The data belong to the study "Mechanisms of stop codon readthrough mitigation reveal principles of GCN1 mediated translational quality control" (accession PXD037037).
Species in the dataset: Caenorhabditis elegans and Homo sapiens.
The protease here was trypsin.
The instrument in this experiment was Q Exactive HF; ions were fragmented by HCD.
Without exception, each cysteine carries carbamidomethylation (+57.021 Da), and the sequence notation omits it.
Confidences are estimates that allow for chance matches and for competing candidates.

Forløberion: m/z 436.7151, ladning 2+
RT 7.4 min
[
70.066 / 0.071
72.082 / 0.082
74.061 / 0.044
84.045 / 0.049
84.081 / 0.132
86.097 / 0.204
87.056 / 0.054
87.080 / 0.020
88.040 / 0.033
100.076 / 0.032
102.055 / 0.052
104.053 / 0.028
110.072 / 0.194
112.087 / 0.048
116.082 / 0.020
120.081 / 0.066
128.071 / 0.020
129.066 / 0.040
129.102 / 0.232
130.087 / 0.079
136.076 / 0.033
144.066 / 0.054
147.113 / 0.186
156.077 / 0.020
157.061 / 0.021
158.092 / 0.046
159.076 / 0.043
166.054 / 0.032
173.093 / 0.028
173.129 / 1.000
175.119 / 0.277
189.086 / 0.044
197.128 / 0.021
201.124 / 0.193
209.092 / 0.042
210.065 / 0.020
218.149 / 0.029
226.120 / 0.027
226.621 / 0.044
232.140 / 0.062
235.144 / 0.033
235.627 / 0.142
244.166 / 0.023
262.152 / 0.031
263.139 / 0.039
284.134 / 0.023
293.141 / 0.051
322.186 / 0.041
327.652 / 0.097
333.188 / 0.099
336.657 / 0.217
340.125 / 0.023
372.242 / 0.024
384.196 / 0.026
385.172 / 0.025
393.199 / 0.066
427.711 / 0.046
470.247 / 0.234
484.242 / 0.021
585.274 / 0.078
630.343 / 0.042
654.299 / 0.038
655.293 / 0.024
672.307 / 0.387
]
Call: SLSDHTGR
Match confidence: very strong
Calculated monoisotopic mass: 871.4148 Da | Precursor mass error: +1.0 ppm | Bonds covered: 7 of 7 | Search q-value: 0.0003 | Protein's organism: Caenorhabditis elegans | Residues the ladder does not order: none
What each peak is: {"74.061": "immonium T", "86.097": "immonium L/I", "88.040": "immonium D", "110.072": "immonium H", "112.087": "immonium R-NH3", "158.092": "y1-NH3", "159.076": "internal TG", "173.129": "a2", "175.119": "y1", "201.124": "b2", "226.621": "y4-H2O 2+", "232.140": "y2", "235.627": "y4 2+", "284.134": "y5-H2O 2+", "293.141": "y5 2+", "327.652": "y6-H2O 2+", "333.188": "y3", "336.657": "y6 2+", "340.125": "internal SDH", "384.196": "y7-H2O 2+", "385.172": "b4-H2O", "393.199": "y7 2+", "427.711": "p-H2O 2+", "470.247": "y4", "585.274": "y5", "654.299": "y6-H2O", "672.307": "y6"}